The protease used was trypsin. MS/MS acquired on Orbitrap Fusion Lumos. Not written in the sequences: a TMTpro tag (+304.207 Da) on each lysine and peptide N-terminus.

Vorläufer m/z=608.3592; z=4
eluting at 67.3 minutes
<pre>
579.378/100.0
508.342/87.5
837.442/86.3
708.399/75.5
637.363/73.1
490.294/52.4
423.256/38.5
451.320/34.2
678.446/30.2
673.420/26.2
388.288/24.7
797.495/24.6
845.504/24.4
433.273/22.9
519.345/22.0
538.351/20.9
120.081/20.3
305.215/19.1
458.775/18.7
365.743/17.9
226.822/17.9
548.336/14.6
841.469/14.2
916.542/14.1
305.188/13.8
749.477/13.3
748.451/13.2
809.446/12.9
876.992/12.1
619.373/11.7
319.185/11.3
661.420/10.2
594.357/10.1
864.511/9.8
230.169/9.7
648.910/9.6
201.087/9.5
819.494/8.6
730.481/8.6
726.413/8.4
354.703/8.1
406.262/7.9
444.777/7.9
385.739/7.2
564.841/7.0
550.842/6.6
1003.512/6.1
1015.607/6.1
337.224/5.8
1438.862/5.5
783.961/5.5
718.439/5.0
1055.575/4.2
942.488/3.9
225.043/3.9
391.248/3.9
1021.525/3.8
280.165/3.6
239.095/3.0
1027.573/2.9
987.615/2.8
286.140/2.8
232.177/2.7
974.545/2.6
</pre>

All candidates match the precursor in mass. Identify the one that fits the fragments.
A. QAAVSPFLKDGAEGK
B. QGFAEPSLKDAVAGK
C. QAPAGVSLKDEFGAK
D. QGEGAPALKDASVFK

Choice B (QGFAEPSLKDAVAGK). Compare the matched b and y ions: 4 for A, 17 for B, 3 for C and 3 for D.

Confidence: confident, 99%
Assigned peaks: y1 at 451.320, y2 at 508.342, y3 at 579.378, y4 at 678.446, y5 at 749.477, y6 at 864.511, y7(2+) at 648.910, y10(2+) at 797.495, b1 at 433.273, b2 at 490.294, b3 at 637.363, b4 at 708.399, b5 at 837.442, b7 at 1021.525, b9(2+) at 783.961, b10(2+) at 841.469, b11(2+) at 876.992, y4-NH3 at 661.420, b7-H2O at 1003.512, a5 at 809.446, int AE at 201.087, int DAV at 286.140, int KD at 548.336, int KDA at 619.373, int KDAV at 718.439, int PSLK at 730.481, int SLKD at 748.451, int PSLKD at 845.504, int PSLKDA at 916.542, Imm-F at 120.081, intact tag at 305.215
Probably co-isolated: TIPGPITDGMSK, 3+, precursor 609.02. Ions: b2 at 519.345, y2 at 538.351, b4 at 673.420, y4 at 726.413, y6 at 942.488, y7 at 1055.575